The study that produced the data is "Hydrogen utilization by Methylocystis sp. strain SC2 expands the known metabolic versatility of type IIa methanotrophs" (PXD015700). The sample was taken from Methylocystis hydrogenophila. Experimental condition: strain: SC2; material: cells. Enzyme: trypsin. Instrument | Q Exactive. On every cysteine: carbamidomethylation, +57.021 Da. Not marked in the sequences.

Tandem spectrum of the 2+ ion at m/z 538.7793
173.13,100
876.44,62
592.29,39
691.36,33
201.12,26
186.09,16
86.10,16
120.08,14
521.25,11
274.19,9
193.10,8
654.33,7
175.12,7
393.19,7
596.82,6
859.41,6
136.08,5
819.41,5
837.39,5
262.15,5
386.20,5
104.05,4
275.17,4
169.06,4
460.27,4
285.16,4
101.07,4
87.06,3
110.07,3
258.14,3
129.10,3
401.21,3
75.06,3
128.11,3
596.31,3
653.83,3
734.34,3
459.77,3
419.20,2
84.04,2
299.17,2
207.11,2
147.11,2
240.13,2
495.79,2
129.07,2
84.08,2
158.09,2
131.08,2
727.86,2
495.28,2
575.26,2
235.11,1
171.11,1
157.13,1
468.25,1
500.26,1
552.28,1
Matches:
  SIGQVAQMSR	99%
Chemical formula: C43H77N15O15S; Theoretical neutral mass: 1075.5444 Da; Precursor error: -0.4 ppm; Residues whose order the peaks leave open: S1-I2
Explained peaks: 84.04: Imm-Q-NH3, 86.10: Imm-L/I, 101.07: Imm-Q, 104.05: Imm-M, 158.09: y1-NH3+, 171.11: IG internal, 173.13: a2+, 175.12: y1+, 186.09: GQ internal, 201.12: b2+, 240.13: b3-H2O+, 258.14: b3+, 262.15: y2+, 285.16: GQV internal, 299.17: IGQ internal, 386.20: b4+, 393.19: y3+, 401.21: y7-H2O++, 468.25: b5-NH3+, 521.25: y4+, 575.26: y5-NH3+, 592.29: y5+, 691.36: y6+, 819.41: y7+, 859.41: y8-NH3+, 876.44: y8+